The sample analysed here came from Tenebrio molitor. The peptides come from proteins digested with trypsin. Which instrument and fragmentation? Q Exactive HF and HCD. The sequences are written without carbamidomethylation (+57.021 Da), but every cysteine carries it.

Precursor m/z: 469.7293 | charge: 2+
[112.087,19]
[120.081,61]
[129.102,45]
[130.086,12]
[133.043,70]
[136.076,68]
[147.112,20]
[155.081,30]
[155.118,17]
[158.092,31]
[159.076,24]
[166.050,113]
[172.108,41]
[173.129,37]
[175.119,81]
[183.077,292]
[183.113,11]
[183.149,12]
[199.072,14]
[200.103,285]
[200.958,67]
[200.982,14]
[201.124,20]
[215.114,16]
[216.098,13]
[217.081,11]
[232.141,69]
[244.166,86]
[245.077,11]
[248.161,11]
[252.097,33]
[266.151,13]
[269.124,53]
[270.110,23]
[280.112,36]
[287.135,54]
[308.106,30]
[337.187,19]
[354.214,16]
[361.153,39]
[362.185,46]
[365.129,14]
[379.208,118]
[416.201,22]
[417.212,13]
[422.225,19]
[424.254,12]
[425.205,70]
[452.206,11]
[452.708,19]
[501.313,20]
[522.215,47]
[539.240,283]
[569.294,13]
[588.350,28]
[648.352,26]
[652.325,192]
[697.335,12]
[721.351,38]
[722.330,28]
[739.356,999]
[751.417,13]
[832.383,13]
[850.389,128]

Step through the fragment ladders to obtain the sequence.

Precursor m/z 469.7293 at 2+ works out to 937.444 Da neutral mass.

From a start of water plus a proton (19.018), the y ions read from the C-terminal end:
y1 175.119: +156.101 = R
y2 232.141: +57.022 = G
y3 379.208: +147.067 = F
y4 539.240: +160.032 = C(+57.02)
y5 652.325: +113.085 = L/I
y6 739.356: +87.031 = S
Going from the last y ion to the whole peptide (MH+): 199.10 = perhaps A + Q (order unknown)

b series read N-terminus first; origin at a proton (1.007):
b2 200.103: +199.096 = perhaps A + Q (order unknown)
b3 287.135: +87.032 = S

These singly charged ions give only part of the sequence: [gap 199.096]SLCFGR. L = Leu or Ile.

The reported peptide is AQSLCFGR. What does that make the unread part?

199.096: AQ, 199.096 by calculation
Whole peptide: calculated 937.444 Da, measured 937.444.

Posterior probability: 99%
Peak annotations:
mz,ion
175.119,y1
232.141,y2
379.208,y3
539.240,y4
652.325,y5
739.356,y6
200.103,b2
287.135,b3
158.092,y1-NH3
215.114,y2-NH3
362.185,y3-NH3
522.215,y4-NH3
721.351,y6-H2O
722.330,y6-NH3
850.389,y7-NH3
425.205,y7-H2O(2+)
183.077,b2-NH3
269.124,b3-H2O
270.110,b3-NH3
172.108,a2
173.129,SL-CO internal
183.113,SL-H2O internal
201.124,SL internal
216.098,QS internal
280.112,CF-CO internal
308.106,CF internal
361.153,SLC internal
365.129,CFG internal
112.087,immonium R-NH3
120.081,immonium F
133.043,immonium C(cam)